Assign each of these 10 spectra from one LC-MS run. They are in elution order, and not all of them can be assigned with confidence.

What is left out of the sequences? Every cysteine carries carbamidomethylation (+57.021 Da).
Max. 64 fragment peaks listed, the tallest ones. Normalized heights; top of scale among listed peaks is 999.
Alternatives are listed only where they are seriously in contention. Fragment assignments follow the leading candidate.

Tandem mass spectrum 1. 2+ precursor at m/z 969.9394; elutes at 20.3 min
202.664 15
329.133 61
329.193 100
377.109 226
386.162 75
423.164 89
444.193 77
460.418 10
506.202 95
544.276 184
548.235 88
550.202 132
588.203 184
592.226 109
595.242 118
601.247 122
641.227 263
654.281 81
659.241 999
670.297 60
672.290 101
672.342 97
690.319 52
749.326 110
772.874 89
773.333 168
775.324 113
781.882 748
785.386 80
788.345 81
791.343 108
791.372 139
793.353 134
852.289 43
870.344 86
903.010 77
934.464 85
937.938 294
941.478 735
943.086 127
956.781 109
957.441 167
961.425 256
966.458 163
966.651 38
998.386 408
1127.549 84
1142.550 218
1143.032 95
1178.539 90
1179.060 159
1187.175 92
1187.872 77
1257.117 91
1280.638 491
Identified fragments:
mz,ion
329.193,y3
377.109,b3
544.276,y5
588.203,b5
595.242,b6-CH4SO
641.227,b6-H2O
659.241,b6
672.342,y6
772.874,y16-H2O 2+
781.882,y16 2+
870.344,b9
937.938,parent-CH4SO 2+
941.478,y9
961.425,parent-NH3 2+
998.386,b10
1280.638,y13
Peptide: M(ox)NDPNAPGGQPATQQSGPR (prob. 0.90)
Modified residues: oxidation on M1; Calculated mass: 1937.8650 Da; Backbone bonds with an ion: 8 of 18; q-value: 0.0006; Measured neutral mass: 1937.864 Da; Specificity: one end was not made by the enzyme; Order not shown by the fragments: M1-D3, P4-N5, P7-G9, P11-T13, Q15-S16, G17-R19

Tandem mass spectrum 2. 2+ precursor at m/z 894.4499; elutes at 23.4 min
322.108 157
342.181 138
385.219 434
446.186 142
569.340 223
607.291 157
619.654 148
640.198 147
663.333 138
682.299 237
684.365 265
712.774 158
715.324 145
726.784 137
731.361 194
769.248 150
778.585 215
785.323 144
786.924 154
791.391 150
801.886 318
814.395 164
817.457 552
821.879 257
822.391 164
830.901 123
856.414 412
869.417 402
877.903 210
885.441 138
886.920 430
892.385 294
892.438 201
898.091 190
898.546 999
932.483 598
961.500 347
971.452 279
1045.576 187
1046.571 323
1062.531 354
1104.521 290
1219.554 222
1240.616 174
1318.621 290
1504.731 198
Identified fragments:
mz,ion
385.219,y3
569.340,b6
684.365,b7
801.886,y15 2+
817.457,y7
856.414,b9
885.441,parent-H2O 2+
932.483,y8
971.452,b10
1104.521,y10
1219.554,y11
1240.616,b13
1318.621,y12
1504.731,b15
Peptide: GKGQVVDGDN(deam)GIVYTHK (prob. 0.99)
Modified residues: deamidation on N10; Calculated mass: 1786.8850 Da; Backbone bonds with an ion: 9 of 16; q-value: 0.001; Measured neutral mass: 1786.885 Da; Order not shown by the fragments: G1-K2, G3-V5, G8-D9, G11-V13, H16-K17

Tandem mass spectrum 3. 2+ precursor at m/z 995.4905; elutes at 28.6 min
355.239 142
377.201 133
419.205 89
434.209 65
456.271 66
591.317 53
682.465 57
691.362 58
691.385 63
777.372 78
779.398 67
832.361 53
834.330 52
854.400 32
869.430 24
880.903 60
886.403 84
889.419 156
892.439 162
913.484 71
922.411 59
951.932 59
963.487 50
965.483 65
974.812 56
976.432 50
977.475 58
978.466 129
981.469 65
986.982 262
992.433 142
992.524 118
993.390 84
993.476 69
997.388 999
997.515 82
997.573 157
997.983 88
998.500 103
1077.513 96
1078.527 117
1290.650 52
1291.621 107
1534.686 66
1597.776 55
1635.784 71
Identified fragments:
mz,ion
355.239,b4
377.201,y3
691.362,y6
880.903,y17-NH3 2+
889.419,y17 2+
892.439,y8
963.487,y9
986.982,parent-NH3 2+
1077.513,y10
1291.621,y12
1534.686,y14
Peptide: LVAATENN(deam)VNANSTNVETK (prob. 0.55); else LVAATEN(deam)NVNANSTNVETK (prob. 0.35)
Too few site-determining ions to place the modification firmly.
Species: Arabidopsis thaliana; Measured neutral mass: 1988.966 Da

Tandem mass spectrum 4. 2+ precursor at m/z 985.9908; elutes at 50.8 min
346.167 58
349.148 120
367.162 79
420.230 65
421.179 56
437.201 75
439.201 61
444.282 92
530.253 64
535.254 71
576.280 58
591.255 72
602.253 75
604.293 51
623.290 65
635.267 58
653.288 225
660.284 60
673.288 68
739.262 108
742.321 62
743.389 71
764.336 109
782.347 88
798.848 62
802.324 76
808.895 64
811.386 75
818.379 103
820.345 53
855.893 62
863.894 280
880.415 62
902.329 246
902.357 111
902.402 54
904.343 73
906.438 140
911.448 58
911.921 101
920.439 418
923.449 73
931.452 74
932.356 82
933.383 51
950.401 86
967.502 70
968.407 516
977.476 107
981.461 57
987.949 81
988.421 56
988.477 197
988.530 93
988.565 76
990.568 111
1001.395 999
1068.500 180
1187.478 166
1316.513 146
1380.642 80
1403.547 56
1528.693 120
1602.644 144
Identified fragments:
mz,ion
444.282,y4
576.280,b5
673.288,b6-NH3
818.379,b7
863.894,b15 2+
911.448,b16-H2O 2+
911.921,b16-NH3 2+
920.439,b16 2+
977.476,parent-NH3 2+
1380.642,b12
Peptide: NLGYQNQPEHQAFAQLL (prob. 0.75)
Measured neutral mass: 1969.967 Da

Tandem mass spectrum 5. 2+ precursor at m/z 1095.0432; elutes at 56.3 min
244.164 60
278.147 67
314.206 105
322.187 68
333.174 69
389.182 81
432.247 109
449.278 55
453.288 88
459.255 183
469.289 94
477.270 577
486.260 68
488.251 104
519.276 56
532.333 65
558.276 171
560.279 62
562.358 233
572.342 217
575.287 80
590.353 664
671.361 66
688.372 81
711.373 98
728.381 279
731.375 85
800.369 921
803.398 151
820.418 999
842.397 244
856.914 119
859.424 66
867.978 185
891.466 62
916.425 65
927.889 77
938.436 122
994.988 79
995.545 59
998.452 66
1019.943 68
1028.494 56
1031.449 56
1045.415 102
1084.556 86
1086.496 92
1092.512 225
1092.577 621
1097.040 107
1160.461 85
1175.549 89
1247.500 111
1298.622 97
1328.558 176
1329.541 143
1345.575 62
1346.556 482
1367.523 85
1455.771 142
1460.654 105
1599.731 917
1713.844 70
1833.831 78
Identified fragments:
mz,ion
244.164,y2
314.206,b3
449.278,a4
459.255,y4
477.270,b4
562.358,a5
572.342,b5-H2O
590.353,b5
800.369,y15 2+
856.914,y16 2+
891.466,b8
916.425,y8
938.436,y17 2+
994.988,y18 2+
1031.449,y9
1298.622,y12
1599.731,y15
Peptide: SILYIPGM(ox)GPLN(deam)NEDVTNPK (prob. 0.75); else SILYIPGM(ox)GPLNN(deam)EDVTNPK (prob. 0.10)
Too few site-determining ions to place the modification firmly.
Measured neutral mass: 2188.072 Da

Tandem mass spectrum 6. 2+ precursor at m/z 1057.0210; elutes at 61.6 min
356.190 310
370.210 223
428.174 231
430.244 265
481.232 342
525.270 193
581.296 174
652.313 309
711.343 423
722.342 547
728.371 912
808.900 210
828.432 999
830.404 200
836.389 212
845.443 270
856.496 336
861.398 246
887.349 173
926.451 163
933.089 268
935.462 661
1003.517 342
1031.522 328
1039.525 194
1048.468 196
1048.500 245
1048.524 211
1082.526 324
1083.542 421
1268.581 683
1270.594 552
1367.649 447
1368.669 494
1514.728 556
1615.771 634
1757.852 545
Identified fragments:
mz,ion
356.190,b3
370.210,internal NLAA
481.232,b5-NH3
581.296,b6-H2O
722.342,y7
728.371,b7-H2O
828.432,b8-NH3
836.389,y8
845.443,b8
935.462,y9
1003.517,a10
1031.522,b10
1048.500,parent-NH3 2+
1082.526,y10
1268.581,y12
1367.649,y13
1514.728,y14
1615.771,y15
1757.852,y17
Peptide: QNLAATFVN(deam)AFVNAGFGQDK (prob. 0.85)
Modified residues: deamidation on N9; Calculated mass: 2112.0276 Da; Backbone bonds with an ion: 9 of 19; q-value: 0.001; Species: Arabidopsis thaliana; Measured neutral mass: 2112.027 Da; Order not shown by the fragments: Q1-L3, N9-A10, A14-K20

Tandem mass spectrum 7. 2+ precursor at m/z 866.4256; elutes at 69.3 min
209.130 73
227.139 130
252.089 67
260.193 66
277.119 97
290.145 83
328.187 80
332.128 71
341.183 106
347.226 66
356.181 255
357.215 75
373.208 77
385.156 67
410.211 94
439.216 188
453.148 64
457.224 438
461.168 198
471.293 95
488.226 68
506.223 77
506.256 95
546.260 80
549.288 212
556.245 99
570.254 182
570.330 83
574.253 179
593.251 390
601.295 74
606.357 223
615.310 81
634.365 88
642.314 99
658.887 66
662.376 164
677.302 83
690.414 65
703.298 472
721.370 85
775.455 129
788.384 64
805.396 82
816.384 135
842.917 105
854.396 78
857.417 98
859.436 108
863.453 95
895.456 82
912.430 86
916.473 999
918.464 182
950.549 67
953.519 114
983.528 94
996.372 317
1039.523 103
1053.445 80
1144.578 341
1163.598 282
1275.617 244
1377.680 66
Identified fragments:
mz,ion
209.130,b2-H2O
227.139,b2
290.145,y2
328.187,a3
356.181,b3
410.211,y7 2+
439.216,b4-H2O
457.224,b4
506.223,y4
570.254,b5-H2O
593.251,y5
703.298,b6
788.384,a7
816.384,b7
857.417,parent-H2O 2+
916.473,y8
1144.578,y10
1275.617,y11
Peptide: (ac)-LAETMDLPIISTDDR (prob. 0.90)
Modified residues: acetylation on the N-terminus; Calculated mass: 1730.8397 Da; Backbone bonds with an ion: 10 of 14; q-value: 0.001; Measured neutral mass: 1730.837 Da; Order not shown by the fragments: L1-A2, T12-D13, D14-R15

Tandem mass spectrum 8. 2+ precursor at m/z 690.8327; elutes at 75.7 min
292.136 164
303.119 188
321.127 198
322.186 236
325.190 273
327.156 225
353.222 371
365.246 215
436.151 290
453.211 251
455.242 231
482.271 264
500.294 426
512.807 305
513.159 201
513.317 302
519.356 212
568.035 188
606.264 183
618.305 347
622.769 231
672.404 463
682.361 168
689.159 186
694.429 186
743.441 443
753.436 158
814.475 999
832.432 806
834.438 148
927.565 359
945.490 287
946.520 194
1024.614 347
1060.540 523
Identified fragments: nothing assigned
Peptide: unknown
Measured neutral mass: 1379.651 Da

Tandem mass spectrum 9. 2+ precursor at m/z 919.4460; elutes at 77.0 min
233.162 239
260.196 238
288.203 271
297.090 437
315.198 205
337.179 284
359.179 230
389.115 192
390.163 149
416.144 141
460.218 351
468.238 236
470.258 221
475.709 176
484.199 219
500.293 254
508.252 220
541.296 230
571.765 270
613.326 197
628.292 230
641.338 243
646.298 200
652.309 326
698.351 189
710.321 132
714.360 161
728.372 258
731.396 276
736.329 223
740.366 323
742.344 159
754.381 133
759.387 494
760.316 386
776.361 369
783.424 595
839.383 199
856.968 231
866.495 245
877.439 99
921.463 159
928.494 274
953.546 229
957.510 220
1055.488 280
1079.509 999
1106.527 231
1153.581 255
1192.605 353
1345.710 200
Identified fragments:
mz,ion
297.090,y2
359.179,b3
460.218,b4
541.296,internal PASTAL
628.292,b5-H2O
646.298,b5
652.309,y5
731.396,a6
759.387,b6
1079.509,y10
1192.605,y11
Peptide: VMQTWLPASTALLEM(ox)M (prob. 0.65); else VMQTWLPASTALLEMM(ox) (prob. 0.10)
Too few site-determining ions to place the modification firmly.
Measured neutral mass: 1836.877 Da

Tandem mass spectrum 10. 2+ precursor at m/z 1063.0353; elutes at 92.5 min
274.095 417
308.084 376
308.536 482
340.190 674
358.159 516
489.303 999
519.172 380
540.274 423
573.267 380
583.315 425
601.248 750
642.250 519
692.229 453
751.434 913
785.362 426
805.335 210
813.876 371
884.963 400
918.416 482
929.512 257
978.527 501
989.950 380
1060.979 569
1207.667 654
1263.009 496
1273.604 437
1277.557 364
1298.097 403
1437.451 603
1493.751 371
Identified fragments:
mz,ion
358.159,b3
489.303,y4
601.248,b5
751.434,y6
805.335,b7
918.416,b8
1207.667,y10
Peptide: DLEQN(deam)GFLDDLIYVLQTK (prob. 0.75)
Measured neutral mass: 2124.056 Da

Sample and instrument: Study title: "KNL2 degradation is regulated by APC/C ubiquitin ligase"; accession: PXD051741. Sample organism: Arabidopsis thaliana. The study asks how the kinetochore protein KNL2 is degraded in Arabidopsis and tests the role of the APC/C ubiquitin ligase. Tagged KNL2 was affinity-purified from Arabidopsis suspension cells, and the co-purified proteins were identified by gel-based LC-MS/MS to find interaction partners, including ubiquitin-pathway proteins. Sample details: extract: IgG bead affinity purification, in-gel tryptic digest. Protein cleavage by trypsin. Which instrument? maXis.